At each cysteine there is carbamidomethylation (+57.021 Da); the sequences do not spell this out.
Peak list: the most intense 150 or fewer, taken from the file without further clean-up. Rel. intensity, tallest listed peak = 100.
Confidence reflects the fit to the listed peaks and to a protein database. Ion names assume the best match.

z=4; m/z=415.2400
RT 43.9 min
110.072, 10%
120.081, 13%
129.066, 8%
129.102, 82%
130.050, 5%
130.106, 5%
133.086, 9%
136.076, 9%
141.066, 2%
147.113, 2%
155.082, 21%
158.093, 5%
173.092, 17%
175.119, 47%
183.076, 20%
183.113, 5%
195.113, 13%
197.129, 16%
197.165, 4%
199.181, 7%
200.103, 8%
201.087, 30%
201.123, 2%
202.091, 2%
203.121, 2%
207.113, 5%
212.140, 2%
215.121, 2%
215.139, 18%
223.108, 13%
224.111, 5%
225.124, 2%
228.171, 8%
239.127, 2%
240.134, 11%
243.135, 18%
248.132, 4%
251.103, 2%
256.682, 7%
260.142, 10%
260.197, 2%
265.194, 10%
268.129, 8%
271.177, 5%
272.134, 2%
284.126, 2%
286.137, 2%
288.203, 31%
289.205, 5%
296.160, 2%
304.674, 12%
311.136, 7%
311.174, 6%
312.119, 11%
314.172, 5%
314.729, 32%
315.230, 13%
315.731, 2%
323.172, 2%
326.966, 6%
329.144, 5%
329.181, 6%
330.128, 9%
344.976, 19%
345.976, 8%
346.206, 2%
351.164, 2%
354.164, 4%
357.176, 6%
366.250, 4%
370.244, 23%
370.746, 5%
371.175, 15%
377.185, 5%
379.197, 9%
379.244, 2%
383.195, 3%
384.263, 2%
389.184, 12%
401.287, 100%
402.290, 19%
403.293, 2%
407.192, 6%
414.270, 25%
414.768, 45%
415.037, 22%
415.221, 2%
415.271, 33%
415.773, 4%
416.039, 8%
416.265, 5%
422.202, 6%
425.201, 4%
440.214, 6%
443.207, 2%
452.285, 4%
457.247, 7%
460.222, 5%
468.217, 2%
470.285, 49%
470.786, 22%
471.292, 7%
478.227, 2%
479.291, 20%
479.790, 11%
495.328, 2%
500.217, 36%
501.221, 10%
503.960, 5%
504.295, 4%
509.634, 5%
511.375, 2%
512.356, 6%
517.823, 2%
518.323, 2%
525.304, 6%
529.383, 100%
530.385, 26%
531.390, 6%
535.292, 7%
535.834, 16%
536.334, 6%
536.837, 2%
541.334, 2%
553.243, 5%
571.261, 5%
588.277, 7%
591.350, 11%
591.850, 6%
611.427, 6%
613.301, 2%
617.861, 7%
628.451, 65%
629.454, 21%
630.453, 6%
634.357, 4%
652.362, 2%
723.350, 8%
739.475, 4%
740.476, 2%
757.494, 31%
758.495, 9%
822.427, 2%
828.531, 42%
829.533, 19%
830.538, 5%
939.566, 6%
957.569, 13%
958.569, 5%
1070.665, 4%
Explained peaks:
- 175.119: y(1) +R
- 288.203: y(2) +L
- 401.287: y(3) +L
- 529.383: y(4) +K
- 265.194: y(4) 2+
- 628.451: y(5) +V
- 314.729: y(5) 2+
- 757.494: y(6) +E
- 828.531: y(7) +A
- 957.569: y(8) +E
- 479.291: y(8) 2+
- 1070.665: y(9) +L
- 535.834: y(9) 2+
- 509.634: y(13) 3+
- 260.142: b(2) +MK
- 389.184: b(3) +E
- 460.222: b(4) +A
- 588.277: b(5) +Q
- 158.093: y(1)-NH3
- 271.177: y(2)-NH3
- 384.263: y(3)-NH3
- 511.375: y(4)-H2O
- 512.356: y(4)-NH3
- 256.682: y(4)-NH3 2+
- 611.427: y(5)-NH3
- 370.244: y(6)-H2O 2+
- 939.566: y(8)-H2O
- 470.285: y(8)-H2O 2+
- 591.350: y(10)-NH3 2+
- 371.175: b(3)-H2O
- 407.192: b(7)-NH3 2+
- 173.092: internal-EA-CO
- 183.076: internal-EA-H2O
- 200.103: internal-AQ
- 201.087: internal-EA
- 215.139: internal-LE-CO
- 225.124: internal-LE-H2O
- 228.171: internal-VK
- 243.135: internal-LE
- 296.160: internal-LEA-H2O
- 311.136: internal-EAQ-H2O
- 311.174: internal-KEA-H2O
- 312.119: internal-EAE-H2O
- 314.172: internal-LEA
- 329.144: internal-EAQ
- 329.181: internal-KEA
- 330.128: internal-EAE
- 202.091: internal-EA 13C
- 289.205: y(2) 13C
- 315.230: y(5) 2+ 13C
- 315.731: y(5) 2+ 13C2
- 370.746: y(6)-H2O 2+ 13C
- 402.290: y(3) 13C
- 403.293: y(3) 13C2
- 470.786: y(8)-H2O 2+ 13C
- 471.292: y(8)-H2O 2+ 13C2
- 479.790: y(8) 2+ 13C
- 530.385: y(4) 13C
- 531.390: y(4) 13C2
- 536.334: y(9) 2+ 13C
- 536.837: y(9) 2+ 13C2
- 591.850: y(10)-NH3 2+ 13C
- 629.454: y(5) 13C
- 630.453: y(5) 13C2
- 758.495: y(6) 13C
- 829.533: y(7) 13C
- 830.538: y(7) 13C2
- 958.569: y(8) 13C
Top hit: MKEAQLEAEVKLLR, probability 90%
Modifications: none
Formula: C72H128N20O22S
Calculated monoisotopic mass: 1656.9233 Da
Mass error: +4.6 ppm
Protein match: Golgi-associated PDZ and coiled-coil motif-containing protein (GOPC, Q9HD26)
Protein's organism: Homo sapiens
Precursor neutral mass: 1656.931 Da
Order not fixed by the main ion series: none

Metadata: Biological source: Homo sapiens. Enzyme used for proteolysis: trypsin. Fragmented using HCD.